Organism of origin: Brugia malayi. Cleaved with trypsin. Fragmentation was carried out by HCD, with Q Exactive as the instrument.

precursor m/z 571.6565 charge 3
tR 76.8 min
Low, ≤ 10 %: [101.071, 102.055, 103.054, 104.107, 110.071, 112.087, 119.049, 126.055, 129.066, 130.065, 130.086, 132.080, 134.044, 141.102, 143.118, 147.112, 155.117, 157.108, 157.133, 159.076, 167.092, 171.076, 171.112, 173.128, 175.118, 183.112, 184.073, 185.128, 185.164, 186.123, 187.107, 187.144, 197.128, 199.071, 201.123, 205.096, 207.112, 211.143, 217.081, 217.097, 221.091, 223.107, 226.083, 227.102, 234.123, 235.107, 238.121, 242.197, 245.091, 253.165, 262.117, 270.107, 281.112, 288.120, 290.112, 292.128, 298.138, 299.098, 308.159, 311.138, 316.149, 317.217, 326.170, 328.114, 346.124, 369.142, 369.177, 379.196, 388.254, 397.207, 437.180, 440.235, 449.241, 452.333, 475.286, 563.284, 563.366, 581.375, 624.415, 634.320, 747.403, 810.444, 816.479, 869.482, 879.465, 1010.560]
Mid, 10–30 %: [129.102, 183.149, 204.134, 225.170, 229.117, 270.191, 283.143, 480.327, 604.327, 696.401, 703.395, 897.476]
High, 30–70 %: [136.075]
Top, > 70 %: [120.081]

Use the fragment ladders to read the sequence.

The precursor is at m/z 571.6565, its charge is 3+, and its neutral mass is 1711.948 Da.

Stepping through the y ions from the C-terminus, beginning from water plus a proton (19.018):
y1 147.112: +128.094 = K
y2 204.134: +57.022 = G
y3 317.217: +113.083 = L/I
y4 388.254: +71.037 = A
y5 475.286: +87.032 = S
y6 604.327: +129.041 = E
y7 703.395: +99.068 = V
y8 816.479: +113.084 = L/I
Beyond the last y ion, up to the whole peptide (MH+): 896.48 = a gap of unknown composition

From the N-terminus, the b series, with one proton (1.007) as its origin:
b2 270.191: +269.184 = a gap consistent with L/I + R
b4 480.327: +210.136 = a gap consistent with L/I + P
b5 581.375: +101.048 = T
b6 696.401: +115.026 = D
b7 810.444: +114.043 = N
b8 897.476: +87.032 = S
b9 1010.560: +113.084 = L/I

Together the steps give <gap 269.184><gap 210.136>TDNSLVESALGK, with each open stretch written as its mass. Leu and Ile weigh the same, so both are written L.

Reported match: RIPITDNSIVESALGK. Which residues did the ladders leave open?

RI weighs 269.185, for the gap of 269.184.
PI weighs 210.137, for the gap of 210.136.
Total: 1711.947 Da calculated, 1711.948 Da from the precursor.

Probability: 0.99
Fragment ions: 703.395: y7, 204.134: y2, 129.102: y1-18, 270.191: b2, 696.401: b6, 480.327: b4, 897.476: b8, 604.327: y6, 879.465: b8-18, 452.333: a4, 317.217: y3, 475.286: y5, 242.197: a2, 147.112: y1, 175.118: b3-18^2, 869.482: a8, 130.086: y1-17, 186.123: y2-18, 810.444: b7, 112.087: Imm-R-17, 440.235: b8-18^2, 816.479: y8, 102.055: Imm-E, 449.241: b8^2, 581.375: b5, 298.138: int VES-18, 270.107: int ESA-18, 253.165: b2-17, 1010.560: b9, 388.254: y4, 316.149: int VES, 187.107: y2-17, 563.366: b5-18, 288.120: int ESA